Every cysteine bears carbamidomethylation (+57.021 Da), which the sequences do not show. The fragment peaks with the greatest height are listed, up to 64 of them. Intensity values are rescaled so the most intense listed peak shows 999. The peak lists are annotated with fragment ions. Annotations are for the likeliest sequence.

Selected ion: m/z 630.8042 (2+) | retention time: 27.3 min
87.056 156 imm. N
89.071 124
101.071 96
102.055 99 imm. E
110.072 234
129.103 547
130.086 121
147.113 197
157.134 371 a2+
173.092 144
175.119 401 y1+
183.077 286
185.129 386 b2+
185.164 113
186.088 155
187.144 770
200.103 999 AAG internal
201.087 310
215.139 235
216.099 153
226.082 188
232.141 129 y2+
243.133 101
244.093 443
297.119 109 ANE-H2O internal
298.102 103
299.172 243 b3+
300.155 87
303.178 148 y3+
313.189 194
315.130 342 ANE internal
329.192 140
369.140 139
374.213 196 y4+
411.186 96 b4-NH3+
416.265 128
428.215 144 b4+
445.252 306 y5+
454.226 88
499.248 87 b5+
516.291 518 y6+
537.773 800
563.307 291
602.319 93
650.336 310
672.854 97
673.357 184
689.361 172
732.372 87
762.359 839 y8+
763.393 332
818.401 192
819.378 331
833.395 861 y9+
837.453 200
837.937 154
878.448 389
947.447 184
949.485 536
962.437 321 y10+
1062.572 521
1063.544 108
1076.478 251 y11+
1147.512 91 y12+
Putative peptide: LANEAMDAAAAGR - 0.99
Molecular formula: C50H85N17O19S | Theoretical neutral mass: 1259.5928 Da | Precursor error: +0.8 ppm | Matched intensity: 41% | Species: Frankia alni | Neutral mass: 1259.594 Da | Stretches of unproven order: M6-D7

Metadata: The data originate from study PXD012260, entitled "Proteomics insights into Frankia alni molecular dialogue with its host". The origin of the sample is Frankia alni ACN14a. Sample conditions: strain: ACN14a. The sample was digested using trypsin. MS used: Q Exactive.